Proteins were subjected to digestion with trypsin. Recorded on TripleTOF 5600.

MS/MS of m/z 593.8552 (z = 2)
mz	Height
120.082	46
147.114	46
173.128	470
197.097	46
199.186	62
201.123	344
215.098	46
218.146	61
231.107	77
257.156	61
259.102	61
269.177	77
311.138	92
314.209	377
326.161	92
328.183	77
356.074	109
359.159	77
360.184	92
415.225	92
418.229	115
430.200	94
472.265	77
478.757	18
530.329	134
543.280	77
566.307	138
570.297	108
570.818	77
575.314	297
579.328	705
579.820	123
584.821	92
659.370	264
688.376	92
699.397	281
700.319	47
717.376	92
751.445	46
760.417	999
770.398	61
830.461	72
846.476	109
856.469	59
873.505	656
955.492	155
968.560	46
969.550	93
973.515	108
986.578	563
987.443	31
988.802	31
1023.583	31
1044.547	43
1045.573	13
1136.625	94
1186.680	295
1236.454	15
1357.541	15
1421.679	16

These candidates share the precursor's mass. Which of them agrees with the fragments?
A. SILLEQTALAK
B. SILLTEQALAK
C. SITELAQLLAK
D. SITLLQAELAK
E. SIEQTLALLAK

B, SILLTEQALAK. A count of matched b and y ions gives 9 for A, 11 for B, 6 for C, 7 for D and 6 for E.

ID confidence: almost certain
Explained peaks: y1 147.11, a2 173.13, b2 201.12, y2 218.15, y5-NH3++ 257.16, b3 314.21, y5 530.33, y6 659.37, y7 760.42, b8 856.47, y8 873.51, y9-H2O 968.56, b9 969.55, y9 986.58, b10-NH3 1023.58